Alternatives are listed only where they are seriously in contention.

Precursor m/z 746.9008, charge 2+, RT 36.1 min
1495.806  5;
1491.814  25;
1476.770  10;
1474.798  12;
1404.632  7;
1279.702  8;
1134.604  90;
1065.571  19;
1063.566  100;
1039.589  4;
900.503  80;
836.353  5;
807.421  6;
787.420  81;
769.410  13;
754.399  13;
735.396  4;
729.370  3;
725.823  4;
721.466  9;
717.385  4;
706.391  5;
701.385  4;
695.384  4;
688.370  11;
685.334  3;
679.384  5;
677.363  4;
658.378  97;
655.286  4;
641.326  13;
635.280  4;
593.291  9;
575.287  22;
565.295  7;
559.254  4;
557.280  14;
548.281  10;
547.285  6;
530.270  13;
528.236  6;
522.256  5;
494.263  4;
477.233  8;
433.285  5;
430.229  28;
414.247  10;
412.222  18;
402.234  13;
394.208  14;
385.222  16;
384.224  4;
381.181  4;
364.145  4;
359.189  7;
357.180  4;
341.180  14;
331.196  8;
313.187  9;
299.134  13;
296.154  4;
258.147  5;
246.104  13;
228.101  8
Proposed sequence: TGSIAYIEPEATLK (probable, 90%)
Modified residues: none
Elemental formula: C67H109N15O23
Precursor error: +3.3 ppm
Cleavages seen: 6 of 13
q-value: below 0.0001
Neutral mass: 1491.787 Da
Residues the ladder does not order: T1-S3, P9-K14
Assignments: b3-H2O = 228.10, b3 = 246.10, GSI internal = 258.15, a4 = 331.20, b4-H2O = 341.18, b4 = 359.19, y7++ = 394.21, a5 = 402.23, b5-H2O = 412.22, b5 = 430.23, AYIE internal = 477.23, a6 = 565.30, b6-H2O = 575.29, b6 = 593.29, y6 = 658.38, b7-H2O = 688.37, y7-H2O = 769.41, y7 = 787.42, y8 = 900.50, y9 = 1063.57, y10 = 1134.60

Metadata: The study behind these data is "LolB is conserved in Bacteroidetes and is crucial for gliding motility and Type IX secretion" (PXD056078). The biological source of the sample is Flavobacterium johnsoniae. Digested with trypsin. The measurements were made on timsTOF Pro.